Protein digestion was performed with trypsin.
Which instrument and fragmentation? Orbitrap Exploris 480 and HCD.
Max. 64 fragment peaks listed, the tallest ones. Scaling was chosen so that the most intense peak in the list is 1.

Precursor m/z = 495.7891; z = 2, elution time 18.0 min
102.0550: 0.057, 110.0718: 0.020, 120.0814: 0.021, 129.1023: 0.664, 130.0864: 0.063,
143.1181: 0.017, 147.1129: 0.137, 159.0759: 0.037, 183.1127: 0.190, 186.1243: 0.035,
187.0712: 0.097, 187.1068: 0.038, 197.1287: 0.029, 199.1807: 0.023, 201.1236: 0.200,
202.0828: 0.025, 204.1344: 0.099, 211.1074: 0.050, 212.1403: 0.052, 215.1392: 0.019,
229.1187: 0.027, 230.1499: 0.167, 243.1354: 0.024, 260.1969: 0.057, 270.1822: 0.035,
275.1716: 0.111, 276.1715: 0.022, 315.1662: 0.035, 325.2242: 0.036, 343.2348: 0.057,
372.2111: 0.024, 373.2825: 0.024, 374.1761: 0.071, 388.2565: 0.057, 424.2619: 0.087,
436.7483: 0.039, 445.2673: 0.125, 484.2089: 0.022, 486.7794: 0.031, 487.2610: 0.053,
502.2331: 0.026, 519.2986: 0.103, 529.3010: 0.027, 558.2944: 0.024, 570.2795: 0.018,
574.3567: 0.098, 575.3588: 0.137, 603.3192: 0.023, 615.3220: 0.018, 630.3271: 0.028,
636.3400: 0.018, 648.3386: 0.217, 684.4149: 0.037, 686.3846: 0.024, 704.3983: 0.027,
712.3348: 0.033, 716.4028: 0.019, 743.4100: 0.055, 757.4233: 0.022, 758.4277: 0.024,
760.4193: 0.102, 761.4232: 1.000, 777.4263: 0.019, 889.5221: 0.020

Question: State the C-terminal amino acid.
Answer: K, lysine.

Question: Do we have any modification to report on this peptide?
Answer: No reportable modification.

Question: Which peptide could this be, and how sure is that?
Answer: TKLEMLAGK
Confidence: 0.99

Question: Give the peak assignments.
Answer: 102.0550 [Imm-E]; 129.1023 [y1-H2O]; 130.0864 [y1-NH3]; 147.1129 [y1]; 186.1243 [y2-H2O]; 187.1068 [y2-NH3]; 204.1344 [y2]; 212.1403 [b2-H2O]; 215.1392 [internal LE-CO]; 230.1499 [b2]; 243.1354 [internal LE]; 275.1716 [y3]; 325.2242 [b3-H2O]; 343.2348 [b3]; 372.2111 [y7-H2O²⁺]; 374.1761 [internal LEM]; 388.2565 [y4]; 436.7483 [y8-NH3²⁺]; 445.2673 [y8²⁺]; 486.7794 [parent-H2O²⁺]; 487.2610 [internal LEML]; 519.2986 [y5]; 603.3192 [b5]; 630.3271 [y6-H2O]; 648.3386 [y6]; 716.4028 [b6]; 743.4100 [y7-H2O]; 761.4232 [y7]; 889.5221 [y8]

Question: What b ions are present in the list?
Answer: b2, b3, b5 and b6.

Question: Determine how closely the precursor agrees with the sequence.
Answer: That is an error of +5.7 ppm, since the calculated m/z is 495.7863.

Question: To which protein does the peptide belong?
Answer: DUF885 domain-containing protein (Celly_0996, F0RE63, Cellulophaga lytica), residues 111 to 119.